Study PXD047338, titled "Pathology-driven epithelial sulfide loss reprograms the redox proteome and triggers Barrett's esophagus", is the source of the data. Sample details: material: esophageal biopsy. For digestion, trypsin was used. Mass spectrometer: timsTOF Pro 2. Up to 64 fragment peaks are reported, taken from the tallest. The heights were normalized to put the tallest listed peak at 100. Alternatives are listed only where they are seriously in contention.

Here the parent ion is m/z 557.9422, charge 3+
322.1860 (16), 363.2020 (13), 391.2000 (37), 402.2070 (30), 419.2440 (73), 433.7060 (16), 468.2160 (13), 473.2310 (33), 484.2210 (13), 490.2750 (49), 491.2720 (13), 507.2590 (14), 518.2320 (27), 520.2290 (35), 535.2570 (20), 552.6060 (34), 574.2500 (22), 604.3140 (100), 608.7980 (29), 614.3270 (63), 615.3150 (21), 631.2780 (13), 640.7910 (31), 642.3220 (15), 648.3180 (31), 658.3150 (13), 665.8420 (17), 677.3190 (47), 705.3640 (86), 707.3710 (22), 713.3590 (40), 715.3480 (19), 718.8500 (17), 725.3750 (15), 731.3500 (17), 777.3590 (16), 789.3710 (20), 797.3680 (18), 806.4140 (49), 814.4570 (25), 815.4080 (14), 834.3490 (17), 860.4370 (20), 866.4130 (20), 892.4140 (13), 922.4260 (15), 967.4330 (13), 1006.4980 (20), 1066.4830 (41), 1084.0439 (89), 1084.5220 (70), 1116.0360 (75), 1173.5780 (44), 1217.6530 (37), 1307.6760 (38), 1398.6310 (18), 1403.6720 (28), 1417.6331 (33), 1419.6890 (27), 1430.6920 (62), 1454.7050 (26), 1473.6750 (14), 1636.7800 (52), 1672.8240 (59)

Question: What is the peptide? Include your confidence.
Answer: DKFM[+15.9949]KEATTNAPFR
Estimated probability: 0.99
Other candidates: none in contention

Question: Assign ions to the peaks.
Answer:
322.1860  y2
363.2020  a3
391.2000  b3
402.2070  y3-NH3
419.2440  y3
433.7060  b7^2
490.2750  y4
520.2290  b4-H2O
604.3140  y5
648.3180  b5-H2O
705.3640  y6
777.3590  b6-H2O
806.4140  y7
860.4370  y8-NH3
866.4130  b7
1006.4980  y9

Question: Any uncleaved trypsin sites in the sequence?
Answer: 2 found, after K2 and K5.